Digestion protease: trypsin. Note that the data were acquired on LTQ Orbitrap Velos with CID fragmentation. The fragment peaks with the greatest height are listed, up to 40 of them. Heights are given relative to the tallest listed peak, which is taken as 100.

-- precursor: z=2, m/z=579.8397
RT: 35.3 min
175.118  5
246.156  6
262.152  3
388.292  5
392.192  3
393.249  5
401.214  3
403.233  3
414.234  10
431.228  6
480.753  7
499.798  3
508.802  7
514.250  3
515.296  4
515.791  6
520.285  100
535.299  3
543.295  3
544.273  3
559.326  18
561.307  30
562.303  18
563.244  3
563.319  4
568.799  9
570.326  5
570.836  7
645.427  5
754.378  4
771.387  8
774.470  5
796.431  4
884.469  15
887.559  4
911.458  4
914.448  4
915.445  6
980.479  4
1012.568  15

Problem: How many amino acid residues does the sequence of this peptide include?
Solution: It contains 10 residues.

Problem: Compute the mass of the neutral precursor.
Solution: 1157.665 Da, i.e. (m/z − 1.00728) × 2.

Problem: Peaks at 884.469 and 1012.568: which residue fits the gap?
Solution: The two peaks differ by 128.099; this matches lysine (K), residue mass 128.095.

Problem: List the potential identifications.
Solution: AAELQ(deam)KEIKK
Probability: 0.99

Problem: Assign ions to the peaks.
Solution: y3 388.292, y8-H2O(2+) 499.798, y8(2+) 508.802, b5 514.250, parent-H2O(2+) 570.836, y5 645.427, b7 771.387, y6 774.470, b8 884.469, y7 887.559, b9 1012.568

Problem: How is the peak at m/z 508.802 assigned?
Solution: It is y8(2+) at m/z 508.802: the last 8 residues (ELQKEIKK), charge 2+.